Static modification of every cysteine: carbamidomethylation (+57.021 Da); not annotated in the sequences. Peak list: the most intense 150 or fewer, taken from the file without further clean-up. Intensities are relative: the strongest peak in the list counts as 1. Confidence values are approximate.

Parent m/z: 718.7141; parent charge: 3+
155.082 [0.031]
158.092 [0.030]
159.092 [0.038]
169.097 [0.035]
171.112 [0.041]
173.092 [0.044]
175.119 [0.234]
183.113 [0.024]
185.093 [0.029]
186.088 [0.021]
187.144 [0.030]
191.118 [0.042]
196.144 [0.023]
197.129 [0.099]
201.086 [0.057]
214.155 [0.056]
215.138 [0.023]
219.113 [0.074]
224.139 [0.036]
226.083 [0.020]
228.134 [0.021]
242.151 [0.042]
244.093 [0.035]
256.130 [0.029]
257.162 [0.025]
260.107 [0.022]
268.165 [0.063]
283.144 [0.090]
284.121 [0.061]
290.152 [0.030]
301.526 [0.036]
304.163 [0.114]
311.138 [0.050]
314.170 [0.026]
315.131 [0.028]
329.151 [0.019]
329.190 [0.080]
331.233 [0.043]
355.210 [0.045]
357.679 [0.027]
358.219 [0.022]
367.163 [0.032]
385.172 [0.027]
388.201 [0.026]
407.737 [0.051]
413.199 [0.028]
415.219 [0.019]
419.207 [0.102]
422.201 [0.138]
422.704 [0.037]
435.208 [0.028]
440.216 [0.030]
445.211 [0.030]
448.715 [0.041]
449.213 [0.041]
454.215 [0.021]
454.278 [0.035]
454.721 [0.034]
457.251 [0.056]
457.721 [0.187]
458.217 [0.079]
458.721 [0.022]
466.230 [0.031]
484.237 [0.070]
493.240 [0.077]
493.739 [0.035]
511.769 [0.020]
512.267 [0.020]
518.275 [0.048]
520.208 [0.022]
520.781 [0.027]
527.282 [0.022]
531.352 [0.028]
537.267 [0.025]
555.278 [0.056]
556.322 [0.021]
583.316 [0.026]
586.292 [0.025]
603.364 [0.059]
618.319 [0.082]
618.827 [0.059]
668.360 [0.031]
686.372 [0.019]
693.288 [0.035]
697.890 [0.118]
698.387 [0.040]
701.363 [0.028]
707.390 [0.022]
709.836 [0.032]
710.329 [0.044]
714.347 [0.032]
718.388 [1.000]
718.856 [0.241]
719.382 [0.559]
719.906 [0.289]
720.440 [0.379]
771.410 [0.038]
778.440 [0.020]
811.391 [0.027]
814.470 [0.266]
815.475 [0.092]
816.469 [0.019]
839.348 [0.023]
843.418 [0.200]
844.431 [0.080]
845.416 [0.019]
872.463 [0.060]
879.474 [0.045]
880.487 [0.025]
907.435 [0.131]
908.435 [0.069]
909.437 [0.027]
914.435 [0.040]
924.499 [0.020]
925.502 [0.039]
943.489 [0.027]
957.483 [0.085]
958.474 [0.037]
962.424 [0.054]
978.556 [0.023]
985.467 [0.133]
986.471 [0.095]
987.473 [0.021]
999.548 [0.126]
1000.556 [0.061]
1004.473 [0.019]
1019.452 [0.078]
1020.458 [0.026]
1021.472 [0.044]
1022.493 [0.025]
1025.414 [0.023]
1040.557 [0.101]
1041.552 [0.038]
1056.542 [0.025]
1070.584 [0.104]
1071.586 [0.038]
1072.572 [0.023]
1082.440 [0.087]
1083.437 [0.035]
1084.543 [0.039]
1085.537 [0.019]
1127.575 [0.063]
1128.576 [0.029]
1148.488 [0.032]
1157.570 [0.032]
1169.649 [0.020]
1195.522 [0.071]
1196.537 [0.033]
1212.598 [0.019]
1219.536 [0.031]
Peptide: QRETAGAEAAVAGQPGETVAIK - 90%
Modifications: none
Molecular formula: C90H152N28O33
Identified fragments: 814.47 y8, 457.72 b9++, 422.20 b8++, 985.47 b10, 999.55 y10, 1070.58 y11, 986.47 b10 isotope, 815.48 y8 isotope, 493.24 b10++, 484.24 b10-H2O++, 1000.56 y10 isotope, 555.28 int. PGETVA, 407.74 y8++, 331.23 y3, 242.15 int. AAV, 448.72 b9-H2O++, 449.21 b9-H2O++ isotope, 914.44 b9, 925.50 y9-NH3, 1084.54 b11, 1071.59 y11 isotope, 422.70 b8++ isotope, 493.74 b10++ isotope, 714.35 b7, 531.35 y5, 413.20 b8-H2O++, 385.17 int. PGET, 357.68 b7++, 586.29 b5, 1056.54 a11, 527.28 y11-NH3++, 987.47 b10 2nd isotope, 228.13 int. VAG, 1169.65 y12, 1212.60 b13
Probable second peptide in the scan: FAAEGPTAEEMER [z=2] - 175.12 y1, 219.11 b2, 290.15 b3, 304.16 y2, 693.29 y5, 962.42 y8, 1019.45 y9, 1148.49 y10

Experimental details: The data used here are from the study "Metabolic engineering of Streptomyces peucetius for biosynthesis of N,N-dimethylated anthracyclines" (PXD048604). Sample organism: Streptomyces peucetius subsp. caesius. Protease for the digest: trypsin. Spectra were acquired by HCD fragmentation; the instrument was Q Exactive HF.